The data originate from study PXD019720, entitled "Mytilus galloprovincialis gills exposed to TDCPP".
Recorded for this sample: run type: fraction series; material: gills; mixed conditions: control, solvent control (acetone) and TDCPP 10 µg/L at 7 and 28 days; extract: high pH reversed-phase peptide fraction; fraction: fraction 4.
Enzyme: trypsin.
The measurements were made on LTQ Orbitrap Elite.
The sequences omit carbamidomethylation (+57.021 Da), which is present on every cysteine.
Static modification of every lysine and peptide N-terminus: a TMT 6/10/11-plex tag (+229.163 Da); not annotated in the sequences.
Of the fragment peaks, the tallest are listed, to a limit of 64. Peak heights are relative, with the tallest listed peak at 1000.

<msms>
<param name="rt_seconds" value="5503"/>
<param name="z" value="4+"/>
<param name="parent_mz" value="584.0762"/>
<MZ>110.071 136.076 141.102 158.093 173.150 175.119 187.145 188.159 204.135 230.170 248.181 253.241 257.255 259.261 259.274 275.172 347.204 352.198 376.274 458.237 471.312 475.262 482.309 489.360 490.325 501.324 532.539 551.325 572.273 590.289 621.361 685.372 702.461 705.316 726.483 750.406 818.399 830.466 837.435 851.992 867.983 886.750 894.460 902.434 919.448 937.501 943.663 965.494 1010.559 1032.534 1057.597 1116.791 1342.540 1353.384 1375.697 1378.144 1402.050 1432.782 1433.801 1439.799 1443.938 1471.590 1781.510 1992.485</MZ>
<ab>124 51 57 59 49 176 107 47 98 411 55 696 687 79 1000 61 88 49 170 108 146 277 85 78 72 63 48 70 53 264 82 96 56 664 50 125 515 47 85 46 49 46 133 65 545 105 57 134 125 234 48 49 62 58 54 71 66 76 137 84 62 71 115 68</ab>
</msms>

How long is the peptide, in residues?
The peptide has 16 residues.

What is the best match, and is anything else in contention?
KDRTDNILTLDDQATR
Confidence in the match: 99%

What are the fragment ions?
ion	m/z
y(1)-NH3	158.093
y(1)	175.119
tag ion	230.170
y(3)	347.204
y(4)-NH3	458.237
y(4)	475.262
y(5)-H2O	572.273
y(5)	590.289
b(2)	702.461
y(6)	705.316
y(7)	818.399
y(8)	919.448
y(9)	1032.534
b(5)-NH3	1057.597

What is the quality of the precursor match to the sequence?
Against the calculated m/z of 584.0761, the error is +0.2 ppm.